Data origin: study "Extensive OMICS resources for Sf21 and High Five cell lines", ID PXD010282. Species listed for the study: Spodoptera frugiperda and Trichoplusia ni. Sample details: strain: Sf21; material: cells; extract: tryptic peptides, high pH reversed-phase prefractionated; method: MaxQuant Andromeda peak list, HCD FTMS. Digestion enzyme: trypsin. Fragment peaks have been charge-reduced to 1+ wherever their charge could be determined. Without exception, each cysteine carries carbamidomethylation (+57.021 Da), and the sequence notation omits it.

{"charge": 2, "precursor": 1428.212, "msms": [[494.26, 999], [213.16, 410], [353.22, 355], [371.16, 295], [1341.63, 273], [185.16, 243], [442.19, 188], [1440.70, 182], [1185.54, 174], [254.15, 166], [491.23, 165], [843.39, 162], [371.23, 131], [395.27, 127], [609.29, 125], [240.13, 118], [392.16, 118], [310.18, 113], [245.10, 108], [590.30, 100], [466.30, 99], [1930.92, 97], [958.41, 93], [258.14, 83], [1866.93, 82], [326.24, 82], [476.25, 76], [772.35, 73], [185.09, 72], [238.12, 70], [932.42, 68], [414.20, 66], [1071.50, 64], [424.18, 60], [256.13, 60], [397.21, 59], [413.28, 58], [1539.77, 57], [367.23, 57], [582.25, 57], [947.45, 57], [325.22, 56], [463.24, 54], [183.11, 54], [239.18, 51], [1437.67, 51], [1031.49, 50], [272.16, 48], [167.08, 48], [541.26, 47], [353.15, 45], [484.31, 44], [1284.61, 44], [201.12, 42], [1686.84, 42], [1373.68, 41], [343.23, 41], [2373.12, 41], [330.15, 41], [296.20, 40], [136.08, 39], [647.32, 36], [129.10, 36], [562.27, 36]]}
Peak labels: {"y2 +YK": 310.18, "y3 +S": 397.21, "y4 +P": 494.26, "y5 +D": 609.29, "y6 +Y": 772.35, "y7 +A": 843.39, "y8 +D": 958.41, "y9 +L": 1071.50, "y10 +N": 1185.54, "y11 +V": 1284.61, "y12 +G": 1341.63, "y13 +V": 1440.70, "y14 +V": 1539.77, "y15 +F": 1686.84, "y17 +PM[+15.9949]": 1930.92, "b2 +VI": 213.16, "b3 +I": 326.24, "b4 +S": 413.28, "b5 +A": 484.31, "y1-H2O": 129.10, "y4-H2O": 476.25, "y17-CH4SO": 1866.93, "b4-H2O": 395.27, "b5-H2O": 466.30, "a2": 185.16, "internal PS-H2O": 167.08, "internal IS-H2O": 183.11, "internal PS": 185.09, "internal IS": 201.12, "internal SAP-H2O": 238.12, "internal PM[+15.9949]": 245.10, "internal ISA-H2O": 254.15, "internal SAP": 256.13, "internal ISA": 272.16, "internal PSAD": 371.16, "internal PM[+15.9949]F": 392.16, "internal NLDA": 414.20, "internal PSADA": 442.19, "internal PM[+15.9949]FV": 491.23, "internal PM[+15.9949]FVV": 590.30, "internal PM[+15.9949]FVVG": 647.32, "Imm-Y": 136.08}
Peptide: VIISAPSADAPM[+15.9949]FVVGVNLDAYDPSYK (99%)
Formula: C130H199N29O41S
Matched intensity: 78%
Cleavages seen: 19 of 26
Precursor neutral mass: 2854.409 Da